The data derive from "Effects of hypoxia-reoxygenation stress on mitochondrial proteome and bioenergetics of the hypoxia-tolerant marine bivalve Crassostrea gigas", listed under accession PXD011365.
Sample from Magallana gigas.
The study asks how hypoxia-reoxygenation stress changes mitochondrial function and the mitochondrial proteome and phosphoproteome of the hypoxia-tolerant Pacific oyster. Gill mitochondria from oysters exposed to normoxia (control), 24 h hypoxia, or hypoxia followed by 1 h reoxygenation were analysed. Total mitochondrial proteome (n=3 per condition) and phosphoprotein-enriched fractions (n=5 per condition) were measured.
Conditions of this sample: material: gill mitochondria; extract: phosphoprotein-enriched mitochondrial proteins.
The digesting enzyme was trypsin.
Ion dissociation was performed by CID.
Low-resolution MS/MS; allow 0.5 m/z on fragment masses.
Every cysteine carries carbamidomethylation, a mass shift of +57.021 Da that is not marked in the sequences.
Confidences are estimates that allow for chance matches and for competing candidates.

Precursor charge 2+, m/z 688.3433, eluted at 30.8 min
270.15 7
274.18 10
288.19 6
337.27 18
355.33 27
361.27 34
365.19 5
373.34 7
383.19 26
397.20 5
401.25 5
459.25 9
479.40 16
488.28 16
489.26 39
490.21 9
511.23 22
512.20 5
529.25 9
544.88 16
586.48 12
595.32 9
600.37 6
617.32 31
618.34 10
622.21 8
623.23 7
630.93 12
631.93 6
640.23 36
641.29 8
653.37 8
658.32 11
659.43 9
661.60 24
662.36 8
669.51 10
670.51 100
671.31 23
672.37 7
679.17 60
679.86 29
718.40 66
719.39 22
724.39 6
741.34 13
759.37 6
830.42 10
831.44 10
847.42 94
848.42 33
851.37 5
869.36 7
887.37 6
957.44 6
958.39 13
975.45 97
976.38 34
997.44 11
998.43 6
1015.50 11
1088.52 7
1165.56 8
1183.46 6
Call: EGTIQETQQSVR, probability 99%
PTMs: none; Chemical formula: C55H94N18O23; Calculated monoisotopic mass: 1374.6739 Da; Matched intensity: 70%; Backbone bonds with an ion: 9 of 11; Organism: Magallana gigas; Neutral mass: 1374.672 Da; Stretches of unproven order: E1-G2, V11-R12
Fragment assignments:
270.15 7 b3-H2O+
274.18 10 y2+
288.19 6 b3+
337.27 18 ?
355.33 27 ?
361.27 34 y3+
365.19 5 ?
373.34 7 a4+
383.19 26 b4-H2O+
397.20 5 ?
401.25 5 b4+
459.25 9 ?
479.40 16 y8-H2O++
488.28 16 y8++
489.26 39 y4+
490.21 9 y4+ 13C
511.23 22 b5-H2O+
512.20 5 ?
529.25 9 b5+
544.88 16 y9++
586.48 12 y10-H2O++
595.32 9 y10++
600.37 6 y5-NH3+
617.32 31 y5+
618.34 10 y5+ 13C
622.21 8 ?
623.23 7 ?
630.93 12 ?
631.93 6 ?
640.23 36 b6-H2O+
641.29 8 ?
653.37 8 ?
658.32 11 b6+
659.43 9 ?
661.60 24 ?
662.36 8 ?
669.51 10 ?
670.51 100 ?
671.31 23 ?
672.37 7 ?
679.17 60 parent-H2O++
679.86 29 ?
718.40 66 y6+
719.39 22 y6+ 13C
724.39 6 ?
741.34 13 b7-H2O+
759.37 6 b7+
830.42 10 y7-NH3+
831.44 10 ?
847.42 94 y7+
848.42 33 y7+ 13C
851.37 5 ?
869.36 7 b8-H2O+
887.37 6 b8+
957.44 6 y8-H2O+
958.39 13 y8-NH3+
975.45 97 y8+
976.38 34 y8+ 13C
997.44 11 b9-H2O+
998.43 6 ?
1015.50 11 b9+
1088.52 7 y9+
1165.56 8 ?
1183.46 6 b11-H2O+